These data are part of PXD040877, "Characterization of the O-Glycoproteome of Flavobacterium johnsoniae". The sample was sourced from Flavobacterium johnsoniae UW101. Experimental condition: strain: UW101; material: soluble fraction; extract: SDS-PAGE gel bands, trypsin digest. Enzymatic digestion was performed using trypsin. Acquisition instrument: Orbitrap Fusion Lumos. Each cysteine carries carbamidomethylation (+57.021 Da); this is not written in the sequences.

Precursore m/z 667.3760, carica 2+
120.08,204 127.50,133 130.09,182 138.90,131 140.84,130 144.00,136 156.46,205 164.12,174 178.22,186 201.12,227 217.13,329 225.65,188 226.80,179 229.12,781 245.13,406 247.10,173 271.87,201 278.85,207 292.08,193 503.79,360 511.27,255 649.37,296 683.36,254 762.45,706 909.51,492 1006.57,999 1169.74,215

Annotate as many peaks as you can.
1006.57 = y8 | 229.12 = b2 | 762.45 = y6 | 909.51 = y7 | 245.13 = int(PF) | 503.79 = y8^2 | 217.13 = int(PF-CO) | 649.37 = y5 | 201.12 = a2 | 120.08 = immonium F | 130.09 = y1-NH3

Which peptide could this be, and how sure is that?
1. LDVPFIQNFLK, probability 0.99

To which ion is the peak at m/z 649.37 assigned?
Peak m/z 649.37 -> y5: the last 5 residues (QNFLK), charge 1+.

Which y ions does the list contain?
y5, y6, y7 and y8.

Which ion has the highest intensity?
The peak at m/z 1006.57 comes from y8, that is, the last 8 residues (PFIQNFLK), charge 1+.